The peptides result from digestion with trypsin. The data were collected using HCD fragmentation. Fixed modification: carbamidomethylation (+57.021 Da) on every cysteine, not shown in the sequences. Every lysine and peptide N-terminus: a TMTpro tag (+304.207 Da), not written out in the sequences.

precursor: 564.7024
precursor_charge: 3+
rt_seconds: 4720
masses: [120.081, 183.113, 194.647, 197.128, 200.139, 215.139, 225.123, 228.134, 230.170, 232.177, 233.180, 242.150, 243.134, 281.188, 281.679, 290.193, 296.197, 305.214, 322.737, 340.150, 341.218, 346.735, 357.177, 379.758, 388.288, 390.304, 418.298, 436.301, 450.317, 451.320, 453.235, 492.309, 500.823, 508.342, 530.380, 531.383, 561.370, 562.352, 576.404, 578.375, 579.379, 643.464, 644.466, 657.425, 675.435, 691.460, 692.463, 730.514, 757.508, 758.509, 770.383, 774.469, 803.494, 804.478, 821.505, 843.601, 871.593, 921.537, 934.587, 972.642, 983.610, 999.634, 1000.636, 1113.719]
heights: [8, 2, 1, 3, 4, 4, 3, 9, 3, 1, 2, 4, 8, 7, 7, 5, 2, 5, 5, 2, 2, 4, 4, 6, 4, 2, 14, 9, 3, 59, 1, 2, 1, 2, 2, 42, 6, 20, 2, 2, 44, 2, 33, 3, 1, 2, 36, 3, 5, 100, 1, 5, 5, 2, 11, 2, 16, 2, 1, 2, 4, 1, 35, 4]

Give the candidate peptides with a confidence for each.
LLLNLELQK
Conf.: 99%
Other candidates: -

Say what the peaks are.
200.139 internal-LN-CO | 215.139 internal-LE-CO | 225.123 internal-LE-H2O | 228.134 internal-LN | 242.150 internal-LQ | 243.134 internal-LE | 281.679 y2-NH3 2+ | 290.193 y2 2+ | 305.214 intact tag | 341.218 internal-LLN | 346.735 y3 2+ | 357.177 internal-NLE | 390.304 a1 | 418.298 b1 | 451.320 y1 | 531.383 b2 | 561.370 y2-H2O | 562.352 y2-NH3 | 579.379 y2 | 644.466 b3 | 675.435 y3-NH3 | 692.463 y3 | 730.514 a4 | 758.509 b4 | 803.494 y4-H2O | 804.478 y4-NH3 | 821.505 y4 | 843.601 a5 | 871.593 b5 | 934.587 y5 | 972.642 a6 | 983.610 b6-NH3 | 1000.636 b6 | 1113.719 b7

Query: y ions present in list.
y1, y2, y3, y4 and y5.

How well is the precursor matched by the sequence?
The calculated m/z equals 564.7020; accordingly, the error equals +0.7 ppm.

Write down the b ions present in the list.
b1, b2, b3, b4, b5, b6 and b7.

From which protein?
Spectrin beta chain (Sptbn2, Q68FG2), residues 527 to 535.